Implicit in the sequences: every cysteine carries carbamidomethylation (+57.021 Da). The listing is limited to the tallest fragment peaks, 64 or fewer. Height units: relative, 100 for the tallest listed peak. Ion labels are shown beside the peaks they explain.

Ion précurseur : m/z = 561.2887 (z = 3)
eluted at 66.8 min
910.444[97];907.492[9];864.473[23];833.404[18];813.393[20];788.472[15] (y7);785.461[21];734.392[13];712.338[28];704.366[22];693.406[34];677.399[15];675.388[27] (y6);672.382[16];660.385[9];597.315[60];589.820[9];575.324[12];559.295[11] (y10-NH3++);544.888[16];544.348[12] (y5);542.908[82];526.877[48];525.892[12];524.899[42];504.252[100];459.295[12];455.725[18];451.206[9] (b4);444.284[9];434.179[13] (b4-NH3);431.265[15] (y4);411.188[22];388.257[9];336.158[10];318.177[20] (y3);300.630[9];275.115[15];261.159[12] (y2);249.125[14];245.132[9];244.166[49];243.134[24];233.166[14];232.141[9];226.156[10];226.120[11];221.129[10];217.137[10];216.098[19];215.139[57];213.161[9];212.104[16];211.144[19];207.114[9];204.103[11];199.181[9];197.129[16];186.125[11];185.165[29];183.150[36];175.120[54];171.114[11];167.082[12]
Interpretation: QHANPNMTIMLIGNK (0.90)
Elemental formula: C71H120N22O21S2
Monoisotopic mass: 1680.8440 Da
Error: +0.2 ppm
Share of listed intensity explained: 9%
Cleavages seen: 7 of 14
Neutral mass: 1680.844 Da

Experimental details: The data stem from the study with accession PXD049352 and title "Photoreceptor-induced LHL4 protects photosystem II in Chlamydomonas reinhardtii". The sample was obtained from Chlamydomonas reinhardtii. Digestion enzyme: trypsin. Recorded on Orbitrap Exploris 480.